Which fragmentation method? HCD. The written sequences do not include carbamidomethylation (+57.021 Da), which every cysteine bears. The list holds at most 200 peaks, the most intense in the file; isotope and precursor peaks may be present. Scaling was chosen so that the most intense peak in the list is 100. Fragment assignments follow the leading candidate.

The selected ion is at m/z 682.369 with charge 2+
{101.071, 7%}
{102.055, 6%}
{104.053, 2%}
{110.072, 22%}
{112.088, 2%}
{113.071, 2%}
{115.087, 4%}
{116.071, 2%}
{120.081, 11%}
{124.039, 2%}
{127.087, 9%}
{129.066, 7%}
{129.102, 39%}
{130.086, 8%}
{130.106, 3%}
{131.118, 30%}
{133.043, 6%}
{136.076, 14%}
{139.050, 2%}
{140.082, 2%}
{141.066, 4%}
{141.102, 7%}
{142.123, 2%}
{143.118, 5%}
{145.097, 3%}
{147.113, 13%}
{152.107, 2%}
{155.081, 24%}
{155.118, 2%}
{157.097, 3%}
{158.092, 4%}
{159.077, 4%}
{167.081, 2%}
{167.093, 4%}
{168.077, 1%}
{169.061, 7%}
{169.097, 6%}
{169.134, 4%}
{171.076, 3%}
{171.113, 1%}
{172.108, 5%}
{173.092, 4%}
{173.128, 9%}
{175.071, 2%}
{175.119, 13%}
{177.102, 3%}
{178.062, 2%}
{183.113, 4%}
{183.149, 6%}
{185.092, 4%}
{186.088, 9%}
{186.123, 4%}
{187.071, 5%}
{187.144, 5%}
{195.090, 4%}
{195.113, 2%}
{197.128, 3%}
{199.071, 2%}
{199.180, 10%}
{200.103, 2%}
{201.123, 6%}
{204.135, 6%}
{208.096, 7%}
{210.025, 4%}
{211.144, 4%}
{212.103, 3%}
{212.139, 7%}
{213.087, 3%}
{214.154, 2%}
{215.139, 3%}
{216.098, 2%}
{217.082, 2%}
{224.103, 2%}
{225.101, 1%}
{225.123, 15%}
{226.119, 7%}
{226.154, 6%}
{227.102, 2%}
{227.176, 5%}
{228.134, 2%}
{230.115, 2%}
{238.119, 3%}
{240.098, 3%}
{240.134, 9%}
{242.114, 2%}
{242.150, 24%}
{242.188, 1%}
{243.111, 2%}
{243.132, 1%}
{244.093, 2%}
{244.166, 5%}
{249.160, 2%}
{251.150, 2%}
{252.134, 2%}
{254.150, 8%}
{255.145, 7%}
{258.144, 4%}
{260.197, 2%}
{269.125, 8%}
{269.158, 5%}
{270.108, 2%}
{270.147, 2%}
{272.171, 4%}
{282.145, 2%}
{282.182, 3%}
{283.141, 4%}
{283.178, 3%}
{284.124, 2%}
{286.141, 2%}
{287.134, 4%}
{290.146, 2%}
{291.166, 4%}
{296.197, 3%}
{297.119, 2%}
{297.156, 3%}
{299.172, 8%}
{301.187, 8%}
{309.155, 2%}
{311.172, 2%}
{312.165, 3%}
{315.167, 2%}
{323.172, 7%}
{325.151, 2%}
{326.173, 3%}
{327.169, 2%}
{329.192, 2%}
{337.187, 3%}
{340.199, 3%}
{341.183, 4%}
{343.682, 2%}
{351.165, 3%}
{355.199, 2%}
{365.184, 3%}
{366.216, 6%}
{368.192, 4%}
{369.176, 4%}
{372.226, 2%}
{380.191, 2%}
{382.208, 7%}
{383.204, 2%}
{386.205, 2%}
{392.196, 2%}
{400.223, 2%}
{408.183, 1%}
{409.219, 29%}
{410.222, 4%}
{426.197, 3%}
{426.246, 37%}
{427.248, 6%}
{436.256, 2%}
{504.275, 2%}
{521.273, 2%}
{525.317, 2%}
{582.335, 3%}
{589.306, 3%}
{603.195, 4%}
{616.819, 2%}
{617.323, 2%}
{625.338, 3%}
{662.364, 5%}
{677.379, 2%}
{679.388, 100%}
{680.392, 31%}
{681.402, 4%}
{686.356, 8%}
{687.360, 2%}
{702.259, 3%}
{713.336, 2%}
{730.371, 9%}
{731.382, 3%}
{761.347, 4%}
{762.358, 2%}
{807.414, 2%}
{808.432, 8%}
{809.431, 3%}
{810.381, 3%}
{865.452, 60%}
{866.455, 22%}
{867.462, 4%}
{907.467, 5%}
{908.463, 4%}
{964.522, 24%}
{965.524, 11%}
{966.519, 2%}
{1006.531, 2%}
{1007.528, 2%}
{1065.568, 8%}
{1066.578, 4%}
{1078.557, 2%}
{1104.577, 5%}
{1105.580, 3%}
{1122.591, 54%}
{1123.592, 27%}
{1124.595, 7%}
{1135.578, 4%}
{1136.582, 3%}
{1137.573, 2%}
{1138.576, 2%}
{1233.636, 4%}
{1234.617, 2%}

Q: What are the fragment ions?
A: 101.07 -> Q immonium, 102.06 -> E immonium, 112.09 -> R-NH3 immonium, 127.09 -> int(PG-CO), 129.10 -> int(VG-CO), 130.11 -> int(VG-CO) iso1, 141.07 -> int(GT-H2O), 155.08 -> int(PG), 157.10 -> int(VG), 158.09 -> y1-NH3, 159.08 -> int(GT), 169.06 -> int(GE-H2O), 169.13 -> int(VP-CO), 173.13 -> int(TV-CO), 175.12 -> y1, 183.11 -> int(TV-H2O), 186.09 -> int(QG), 187.07 -> int(GE), 197.13 -> int(VP), 201.12 -> int(TV), 214.15 -> a2, 225.12 -> b2-NH3, 227.10 -> int(EP), 240.13 -> int(GTV-H2O), 242.15 -> b2, 252.13 -> int(PGP), 254.15 -> int(PGV), 255.15 -> y2-NH3, 258.14 -> int(GTV), 269.13 -> int(QGT-H2O), 272.17 -> y2, 282.15 -> b3-NH3, 284.12 -> int(GEP), 286.14 -> int(VGE), 287.13 -> int(QGT), 299.17 -> b3, 311.17 -> int(GVPG), 312.17 -> y3-NH3, 315.17 -> int(GTVG), 329.19 -> y3, 340.20 -> y7 2+, 372.23 -> a4, 382.21 -> b4-H2O, 386.21 -> int(QGTV), 400.22 -> b4, 409.22 -> y4-NH3, 410.22 -> y4-NH3 iso1, 426.25 -> y4, 427.25 -> y4 iso1, 525.32 -> y5, 582.34 -> y6, 616.82 -> y13-H2O 2+, 617.32 -> y13-H2O 2+ iso1, 662.36 -> y7-NH3, 679.39 -> y7, 680.39 -> y7 iso1, 808.43 -> y8, 809.43 -> y8 iso1, 865.45 -> y9, 866.46 -> y9 iso1, 867.46 -> y9 iso2, 964.52 -> y10, 965.52 -> y10 iso1, 966.52 -> y10 iso2, 1065.57 -> y11, 1066.58 -> y11 iso1, 1104.58 -> y12-H2O, 1105.58 -> y12-H2O iso1, 1122.59 -> y12, 1123.59 -> y12 iso1, 1124.60 -> y12 iso2

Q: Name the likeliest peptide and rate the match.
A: LQGTVGEPGVPGPR
Reliability: near certain, 99%

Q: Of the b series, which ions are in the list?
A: b2, b3 and b4.

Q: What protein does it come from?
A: Collectin-12 (COLEC12, Q5KU26), residues 549 to 562.